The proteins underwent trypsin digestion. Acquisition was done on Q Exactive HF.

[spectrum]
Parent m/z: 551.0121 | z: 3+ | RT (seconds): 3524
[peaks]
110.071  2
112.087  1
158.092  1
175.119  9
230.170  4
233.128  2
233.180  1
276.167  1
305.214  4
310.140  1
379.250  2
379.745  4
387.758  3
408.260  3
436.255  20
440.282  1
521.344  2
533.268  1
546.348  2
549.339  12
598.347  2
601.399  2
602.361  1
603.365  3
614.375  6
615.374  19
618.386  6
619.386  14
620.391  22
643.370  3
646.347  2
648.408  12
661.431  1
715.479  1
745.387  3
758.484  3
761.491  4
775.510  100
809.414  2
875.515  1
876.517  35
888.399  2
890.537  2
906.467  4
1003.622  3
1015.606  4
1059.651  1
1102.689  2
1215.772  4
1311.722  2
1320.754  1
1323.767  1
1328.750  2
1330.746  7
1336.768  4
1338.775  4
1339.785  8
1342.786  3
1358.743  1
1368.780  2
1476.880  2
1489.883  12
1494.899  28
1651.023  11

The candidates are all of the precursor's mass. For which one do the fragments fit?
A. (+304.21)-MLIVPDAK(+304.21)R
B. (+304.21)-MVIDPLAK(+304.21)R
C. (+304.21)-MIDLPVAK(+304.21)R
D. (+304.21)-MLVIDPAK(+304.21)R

(+304.21)-MLVIDPAK(+304.21)R, listed as D. Count the b and y ions that match: 7 for A, 5 for B, 5 for C and 11 for D.

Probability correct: 99%
Peak labels:
775.510 y4
876.517 b5
436.255 b1
549.339 b2
648.408 b3
1651.023 p
175.119 y1
761.491 b4
379.745 y4-NH3++
305.214 tag ion
1215.772 y8
408.260 a1
1003.622 y6
758.484 y4-NH3
1102.689 y7
601.399 internal PAK(+304.21)
890.537 y5
521.344 a2
158.092 y1-NH3
112.087 immonium R-NH3
661.431 y3-NH3